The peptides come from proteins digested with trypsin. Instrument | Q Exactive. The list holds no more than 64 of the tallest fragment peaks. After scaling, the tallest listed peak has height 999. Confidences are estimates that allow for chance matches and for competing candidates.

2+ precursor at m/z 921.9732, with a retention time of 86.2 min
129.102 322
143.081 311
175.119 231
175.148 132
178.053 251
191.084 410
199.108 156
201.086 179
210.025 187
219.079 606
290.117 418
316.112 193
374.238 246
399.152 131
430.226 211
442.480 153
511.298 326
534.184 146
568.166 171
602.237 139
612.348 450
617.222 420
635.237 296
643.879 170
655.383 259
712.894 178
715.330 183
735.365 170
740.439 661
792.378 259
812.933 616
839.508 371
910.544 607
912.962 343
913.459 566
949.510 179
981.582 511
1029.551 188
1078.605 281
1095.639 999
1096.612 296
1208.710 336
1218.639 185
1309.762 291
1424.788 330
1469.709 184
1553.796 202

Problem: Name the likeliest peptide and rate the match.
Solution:
#1 SMAEDTINAAVKTHNLK, probability 0.99

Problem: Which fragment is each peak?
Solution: 374.238 -> y(3); 511.298 -> y(4); 612.348 -> y(5); 740.439 -> y(6); 839.508 -> y(7); 910.544 -> y(8); 981.582 -> y(9); 1095.639 -> y(10); 1208.710 -> y(11); 1309.762 -> y(12); 655.383 -> y(12)++; 1424.788 -> y(13); 712.894 -> y(13)++; 812.933 -> y(15)++; 219.079 -> b(2); 290.117 -> b(3); 534.184 -> b(5); 635.237 -> b(6); 1469.709 -> b(14); 735.365 -> b(14)++; 792.378 -> b(15)++; 129.102 -> y(1)-H2O; 1078.605 -> y(10)-NH3; 617.222 -> b(6)-H2O; 191.084 -> a(2); 912.962 -> precursor-H2O++; 913.459 -> precursor-NH3++; 143.081 -> int AA; 201.086 -> int AE; 316.112 -> int AED